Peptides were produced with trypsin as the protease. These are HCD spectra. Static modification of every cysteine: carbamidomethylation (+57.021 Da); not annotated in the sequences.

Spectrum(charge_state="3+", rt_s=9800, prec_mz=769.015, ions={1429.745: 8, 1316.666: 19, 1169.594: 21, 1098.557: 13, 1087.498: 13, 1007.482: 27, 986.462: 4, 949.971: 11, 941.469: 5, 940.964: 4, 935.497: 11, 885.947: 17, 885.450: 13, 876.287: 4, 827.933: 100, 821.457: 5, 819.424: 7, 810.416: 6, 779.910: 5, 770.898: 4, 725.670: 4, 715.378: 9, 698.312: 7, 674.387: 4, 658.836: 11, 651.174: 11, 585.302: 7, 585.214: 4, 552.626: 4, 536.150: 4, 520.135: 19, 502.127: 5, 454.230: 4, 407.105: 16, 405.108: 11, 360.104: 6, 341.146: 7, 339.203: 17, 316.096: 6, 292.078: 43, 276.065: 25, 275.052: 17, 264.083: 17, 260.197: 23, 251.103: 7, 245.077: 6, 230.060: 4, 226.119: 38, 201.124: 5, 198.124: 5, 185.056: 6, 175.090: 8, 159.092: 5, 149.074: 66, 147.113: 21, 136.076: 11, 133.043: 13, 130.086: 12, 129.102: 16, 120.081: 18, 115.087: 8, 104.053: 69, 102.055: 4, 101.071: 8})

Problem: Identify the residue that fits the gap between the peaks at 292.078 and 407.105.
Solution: A gap of 115.027 fits aspartate (D), residue mass 115.027.

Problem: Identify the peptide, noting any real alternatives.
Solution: MCDEDPQLFAYNFREELK
Certainty: 0.99

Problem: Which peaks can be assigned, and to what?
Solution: imm Q = 101.071 | imm E = 102.055 | imm M = 104.053 | imm F = 120.081 | y1-H2O = 129.102 | y1-NH3 = 130.086 | imm C(cam) = 133.043 | imm Y = 136.076 | y1 = 147.113 | int(PQ-CO) = 198.124 | int(PQ) = 226.119 | int(DE) = 245.077 | y2 = 260.197 | a2 = 264.083 | int(CD) = 276.065 | b2 = 292.078 | int(PQL) = 339.203 | int(DPQ) = 341.146 | int(DED) = 360.104 | int(CDE) = 405.108 | b3 = 407.105 | int(DPQL) = 454.230 | int(CDED) = 520.135 | b4 = 536.150 | y9(2+) = 585.302 | b5 = 651.174 | y10(2+) = 658.836 | y5 = 674.387 | y11(2+) = 715.378 | y12-NH3(2+) = 770.898 | y13-NH3(2+) = 819.424 | y6 = 821.457 | y13(2+) = 827.933 | b7 = 876.287 | y14(2+) = 885.450 | y14(2+)+i = 885.947 | y7 = 935.497 | y15-H2O(2+) = 940.964 | y15-H2O(2+)+i = 941.469 | y15(2+) = 949.971 | y16(2+) = 1007.482 | y17(2+) = 1087.498 | y8 = 1098.557 | y9 = 1169.594 | y10 = 1316.666 | y11 = 1429.745